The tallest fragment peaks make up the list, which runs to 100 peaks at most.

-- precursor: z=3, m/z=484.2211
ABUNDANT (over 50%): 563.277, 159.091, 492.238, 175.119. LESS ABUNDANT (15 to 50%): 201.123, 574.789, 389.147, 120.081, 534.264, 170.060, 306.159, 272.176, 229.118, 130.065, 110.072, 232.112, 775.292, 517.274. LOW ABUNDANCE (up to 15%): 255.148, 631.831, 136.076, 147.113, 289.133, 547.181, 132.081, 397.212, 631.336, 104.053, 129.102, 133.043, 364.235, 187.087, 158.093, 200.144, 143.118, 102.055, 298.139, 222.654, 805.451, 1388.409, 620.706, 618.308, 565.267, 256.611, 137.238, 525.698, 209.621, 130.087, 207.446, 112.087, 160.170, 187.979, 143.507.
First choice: VEC[+57.0215]VGDDIAWMR [99%]
Monoisotopic mass: 1449.6381 Da
Precursor error: +2.3 ppm
Share of listed intensity explained: 52%
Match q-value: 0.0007
Species: Mus musculus
Observed mass: 1449.641 Da
Order not shown by the fragments: V1-E2, V4-D7
Assignments:
  102.055 imm. E
  104.053 imm. M
  112.087 imm. R-NH3
  133.043 imm. C(cam)
  158.093 y1-NH3
  159.091 imm. W
  175.119 y1
  201.123 a2
  229.118 b2
  289.133 y2-NH3
  306.159 y2
  389.147 b3
  492.238 y3
  563.277 y4
  775.292 b7

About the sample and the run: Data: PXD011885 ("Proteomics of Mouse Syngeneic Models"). Organism: Mus musculus. Lysis in 100 mM sodium carbonate; 20,000 g pellet as membrane fraction solubilised in RIPA; FASP digestion with trypsin/LysC; nano-LC C18 EASY-Spray column on Q Exactive, label-free (LFQ). Digestion: trypsin. Fragment spectra were generated by HCD and measured on Q Exactive.